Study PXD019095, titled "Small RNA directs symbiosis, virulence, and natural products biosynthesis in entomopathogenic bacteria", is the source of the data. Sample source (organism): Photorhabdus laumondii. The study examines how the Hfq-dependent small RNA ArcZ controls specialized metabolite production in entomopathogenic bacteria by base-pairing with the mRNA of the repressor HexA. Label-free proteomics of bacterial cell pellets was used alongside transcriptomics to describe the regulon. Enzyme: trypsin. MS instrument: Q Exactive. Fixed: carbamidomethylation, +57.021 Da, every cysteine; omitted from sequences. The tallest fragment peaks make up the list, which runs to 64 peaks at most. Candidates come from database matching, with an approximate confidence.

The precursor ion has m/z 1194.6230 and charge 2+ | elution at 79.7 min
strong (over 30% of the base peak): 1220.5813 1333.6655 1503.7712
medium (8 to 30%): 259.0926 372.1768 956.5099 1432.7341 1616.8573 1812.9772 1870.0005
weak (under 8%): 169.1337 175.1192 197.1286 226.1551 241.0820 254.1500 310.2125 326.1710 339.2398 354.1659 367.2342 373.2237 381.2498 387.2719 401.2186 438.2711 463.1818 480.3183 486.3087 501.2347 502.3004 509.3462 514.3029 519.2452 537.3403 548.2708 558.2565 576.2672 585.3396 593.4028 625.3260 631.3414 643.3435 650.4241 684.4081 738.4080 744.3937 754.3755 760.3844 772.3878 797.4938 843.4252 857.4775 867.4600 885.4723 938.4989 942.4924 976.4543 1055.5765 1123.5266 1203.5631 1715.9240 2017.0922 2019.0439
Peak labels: y1 +R at 175.12, y3 +VI at 387.27, y4 +D at 502.30, y5 +E at 631.34, y6 +E at 760.38, y8 +SE at 976.45, y9 +F at 1123.53, y10 +P at 1220.58, y11 +I at 1333.67, y12 +V at 1432.73, y13 +A at 1503.77, y14 +L at 1616.86, y15 +V at 1715.92, y16 +P at 1812.98, y17 +G at 1870.00, b2 +EE at 259.09, b3 +I at 372.18, b4 +F at 519.25, b5 +G at 576.27, b7 +PV at 772.39, b8 +L at 885.47, b9 +A at 956.51, b10 +V at 1055.58, y10-NH3 at 1203.56, b2-H2O at 241.08, b3-H2O at 354.17, b4-H2O at 501.23, b5-H2O at 558.26, b7-H2O at 754.38, b8-H2O at 867.46, b9-H2O at 938.50, a5 at 548.27, a7 at 744.39, a8 at 857.48, internal PV-CO at 169.13, internal PV at 197.13, internal GPV at 254.15, internal PVL at 310.21, internal GPVL at 367.23, internal PVLA at 381.25, internal FGPV at 401.22, internal PVLAV at 480.32, internal PVLAVI at 593.40
Putative peptide: EEIFGPVLAVIPFSEEEDVIR
Conf.: high
Modified residues: none | Formula: C110H170N24O35 | Calculated monoisotopic mass: 2387.2260 Da | Precursor error: +2.3 ppm | Matched intensity: 85% | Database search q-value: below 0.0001 | Organism: Photorhabdus laumondii